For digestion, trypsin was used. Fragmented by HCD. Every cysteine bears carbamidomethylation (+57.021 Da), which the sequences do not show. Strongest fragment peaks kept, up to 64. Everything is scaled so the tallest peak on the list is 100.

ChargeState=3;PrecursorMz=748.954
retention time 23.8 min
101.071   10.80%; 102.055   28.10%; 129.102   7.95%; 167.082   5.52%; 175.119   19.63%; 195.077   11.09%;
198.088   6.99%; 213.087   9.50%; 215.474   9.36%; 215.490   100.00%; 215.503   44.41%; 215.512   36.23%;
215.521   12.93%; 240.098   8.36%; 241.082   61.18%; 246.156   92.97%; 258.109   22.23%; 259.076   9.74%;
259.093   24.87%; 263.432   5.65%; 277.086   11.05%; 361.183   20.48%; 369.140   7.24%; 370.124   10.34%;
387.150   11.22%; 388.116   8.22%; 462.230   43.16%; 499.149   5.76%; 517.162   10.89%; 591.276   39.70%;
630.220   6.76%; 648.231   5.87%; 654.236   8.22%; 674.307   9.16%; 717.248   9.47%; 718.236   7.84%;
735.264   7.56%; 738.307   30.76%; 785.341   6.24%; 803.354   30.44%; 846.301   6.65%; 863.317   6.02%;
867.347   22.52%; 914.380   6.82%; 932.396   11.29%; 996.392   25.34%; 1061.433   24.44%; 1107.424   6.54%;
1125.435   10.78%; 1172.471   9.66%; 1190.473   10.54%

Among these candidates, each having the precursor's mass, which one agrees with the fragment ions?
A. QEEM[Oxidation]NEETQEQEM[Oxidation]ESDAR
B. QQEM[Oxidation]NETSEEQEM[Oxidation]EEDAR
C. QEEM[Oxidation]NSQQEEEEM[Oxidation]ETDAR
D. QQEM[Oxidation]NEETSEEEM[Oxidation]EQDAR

QEEM[Oxidation]NSQQEEEEM[Oxidation]ETDAR, candidate C. Number of matched b and y ions: 6 for A, 3 for B, 14 for C and 3 for D.

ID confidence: firm, 99%
Ions assigned:
- 101.071: a1
- 102.055: Imm-E
- 175.119: y1
- 240.098: b2-18
- 241.082: b2-17
- 246.156: y2
- 258.109: b2
- 259.076: int EM[Oxidation]-18
- 259.093: int EE
- 277.086: int EM[Oxidation]
- 361.183: y3
- 369.140: b3-18
- 370.124: b3-17
- 387.150: b3
- 462.230: y4
- 517.162: b4-17
- 591.276: y5
- 630.220: b5-18
- 648.231: b5
- 674.307: y6-64
- 717.248: b6-18
- 718.236: b6-17
- 735.264: b6
- 738.307: y6
- 803.354: y7-64
- 846.301: b7-17
- 863.317: b7
- 867.347: y7
- 932.396: y8-64
- 996.392: y8
- 1061.433: y9-64
- 1107.424: y9-18
- 1125.435: y9
- 1190.473: y10-64